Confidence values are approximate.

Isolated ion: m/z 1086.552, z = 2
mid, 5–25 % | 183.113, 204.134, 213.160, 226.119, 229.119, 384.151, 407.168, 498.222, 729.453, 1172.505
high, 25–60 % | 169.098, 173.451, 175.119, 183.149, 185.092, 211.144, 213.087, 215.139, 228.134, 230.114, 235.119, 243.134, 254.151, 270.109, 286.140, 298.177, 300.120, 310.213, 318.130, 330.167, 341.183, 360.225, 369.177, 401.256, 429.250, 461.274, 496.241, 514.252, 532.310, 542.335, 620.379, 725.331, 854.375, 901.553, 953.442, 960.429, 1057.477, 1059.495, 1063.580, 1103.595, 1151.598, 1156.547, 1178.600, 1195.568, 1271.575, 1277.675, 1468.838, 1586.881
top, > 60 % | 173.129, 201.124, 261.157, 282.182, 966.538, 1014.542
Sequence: DPHGDYSMIGVVPAIFIVNK - fair
Peak labels:
185.092,a(2)
213.087,b(2)
261.157,y(2)
360.225,y(3)
407.168,b(4)
620.379,y(5)
901.553,y(8)
1172.505,b(11)
1271.575,b(12)

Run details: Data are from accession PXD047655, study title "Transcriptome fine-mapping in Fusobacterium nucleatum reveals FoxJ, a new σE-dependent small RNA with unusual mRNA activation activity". The sample was taken from Fusobacterium nucleatum subsp. nucleatum ATCC 23726. The sample: strain: ATCC 23726; material: cells; genome: NZ_CP028109.1. Cleaved with trypsin. Mass spectrometer: Orbitrap Fusion. Fragmentation method: HCD.